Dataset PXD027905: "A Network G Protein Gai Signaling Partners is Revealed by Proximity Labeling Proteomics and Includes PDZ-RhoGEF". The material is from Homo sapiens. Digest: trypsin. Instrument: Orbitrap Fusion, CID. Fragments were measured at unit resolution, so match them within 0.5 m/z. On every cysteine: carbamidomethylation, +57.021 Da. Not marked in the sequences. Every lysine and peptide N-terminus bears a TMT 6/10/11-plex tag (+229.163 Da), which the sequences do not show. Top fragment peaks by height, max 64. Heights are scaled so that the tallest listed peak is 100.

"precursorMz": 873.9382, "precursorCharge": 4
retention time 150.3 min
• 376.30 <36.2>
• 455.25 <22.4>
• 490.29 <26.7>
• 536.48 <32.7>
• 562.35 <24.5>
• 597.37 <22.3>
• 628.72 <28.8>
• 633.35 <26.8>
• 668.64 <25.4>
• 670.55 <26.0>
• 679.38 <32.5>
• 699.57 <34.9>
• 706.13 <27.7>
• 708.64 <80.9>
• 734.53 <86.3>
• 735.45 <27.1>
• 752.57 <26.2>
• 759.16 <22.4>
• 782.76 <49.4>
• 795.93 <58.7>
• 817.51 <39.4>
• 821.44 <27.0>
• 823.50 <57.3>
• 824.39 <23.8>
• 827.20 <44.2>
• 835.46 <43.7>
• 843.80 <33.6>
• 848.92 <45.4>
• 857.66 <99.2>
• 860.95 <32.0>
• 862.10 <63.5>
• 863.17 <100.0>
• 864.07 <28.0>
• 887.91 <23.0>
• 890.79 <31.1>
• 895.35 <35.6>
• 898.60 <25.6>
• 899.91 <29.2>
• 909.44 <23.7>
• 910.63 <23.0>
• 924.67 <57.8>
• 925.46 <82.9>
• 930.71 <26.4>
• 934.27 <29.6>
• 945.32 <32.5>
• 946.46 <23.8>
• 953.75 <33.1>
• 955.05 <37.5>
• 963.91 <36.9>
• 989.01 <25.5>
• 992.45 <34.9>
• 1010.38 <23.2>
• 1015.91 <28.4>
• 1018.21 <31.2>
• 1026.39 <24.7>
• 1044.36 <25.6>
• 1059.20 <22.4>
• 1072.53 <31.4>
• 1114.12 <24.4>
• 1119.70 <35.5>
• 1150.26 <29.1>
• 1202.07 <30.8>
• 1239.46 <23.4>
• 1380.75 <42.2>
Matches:
- GLNPLNAYSDLAEFLETECYQTPFNK (0.90)
Calculated mass: 3491.7325 Da
Precursor error: -2.5 ppm
Intensity explained: 23%
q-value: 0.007
Source protein: Interferon-induced protein with tetratricopeptide repeats 3 (IFIT3, O14879)
Location: 325-350
Protein's organism: Homo sapiens
Observed mass: 3491.724 Da
Marked peaks:
mz,ion
734.53,y4
924.67,b15^2
823.50,y11^2
835.46,y5
376.30,y1
953.75,y13^2
1072.53,b8
1018.21,y14^2
735.45,y4 iso1
821.44,b6-NH3
490.29,y2
989.01,b16^2
909.44,b7
759.16,y10^2